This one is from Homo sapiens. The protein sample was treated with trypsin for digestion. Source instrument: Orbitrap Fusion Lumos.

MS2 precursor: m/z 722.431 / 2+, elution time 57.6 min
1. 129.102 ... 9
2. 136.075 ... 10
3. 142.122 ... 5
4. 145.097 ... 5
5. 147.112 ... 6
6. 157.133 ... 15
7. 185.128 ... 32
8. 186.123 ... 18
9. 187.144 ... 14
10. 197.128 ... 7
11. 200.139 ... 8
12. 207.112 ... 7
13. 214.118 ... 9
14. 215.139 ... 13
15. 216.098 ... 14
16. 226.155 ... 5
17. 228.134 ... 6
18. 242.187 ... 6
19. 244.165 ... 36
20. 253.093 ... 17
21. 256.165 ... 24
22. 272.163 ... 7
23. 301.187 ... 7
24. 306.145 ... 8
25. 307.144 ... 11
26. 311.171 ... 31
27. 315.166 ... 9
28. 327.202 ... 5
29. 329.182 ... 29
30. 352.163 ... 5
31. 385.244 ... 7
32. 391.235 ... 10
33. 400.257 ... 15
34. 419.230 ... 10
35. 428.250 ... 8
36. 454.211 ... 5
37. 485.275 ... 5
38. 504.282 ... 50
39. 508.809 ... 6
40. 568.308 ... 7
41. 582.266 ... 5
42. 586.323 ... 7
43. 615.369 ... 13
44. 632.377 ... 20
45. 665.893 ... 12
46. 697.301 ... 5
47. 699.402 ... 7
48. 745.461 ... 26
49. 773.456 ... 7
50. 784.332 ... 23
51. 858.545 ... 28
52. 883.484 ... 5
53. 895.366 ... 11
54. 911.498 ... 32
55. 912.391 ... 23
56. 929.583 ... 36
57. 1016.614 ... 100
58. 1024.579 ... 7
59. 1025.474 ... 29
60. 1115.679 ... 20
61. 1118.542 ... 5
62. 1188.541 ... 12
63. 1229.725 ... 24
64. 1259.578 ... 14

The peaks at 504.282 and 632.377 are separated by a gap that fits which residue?
The gap amounts to 128.095; the matching residue is lysine (K) at residue mass 128.095.

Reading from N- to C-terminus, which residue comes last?
It is lysine (K).

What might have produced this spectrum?
ITNVSAIIKPYPK [0.99]

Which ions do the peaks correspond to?
- y1-H2O+, 129.102
- immonium Y, 136.075
- y1+, 147.112
- int NV-CO, 186.123
- a2+, 187.144
- b2-H2O+, 197.128
- int NV, 214.118
- b2+, 215.139
- int TN, 216.098
- y2-H2O+, 226.155
- int IK, 242.187
- y2+, 244.165
- int SAI, 272.163
- a3+, 301.187
- b3-H2O+, 311.171
- int TNV, 315.166
- b3+, 329.182
- int SAII, 385.244
- a4+, 400.257
- b4+, 428.250
- y4+, 504.282
- y9++, 508.809
- b6-H2O+, 568.308
- b6+, 586.323
- y11++, 615.369
- y5+, 632.377
- y12++, 665.893
- b7+, 699.402
- y6+, 745.461
- y7+, 858.545
- y8+, 929.583
- y9+, 1016.614
- y10+, 1115.679
- y11+, 1229.725
Likely interfering peptide: IAAYLQSDQFC(cam)K/2 at m/z 722.35, with b2+ 185.128, b3+ 256.165, y2+ 307.144, b4+ 419.230, y3+ 454.211, y4+ 582.266, y5+ 697.301, y6+ 784.332, y7+ 912.391, y8+ 1025.474, y9+ 1188.541, y10+ 1259.578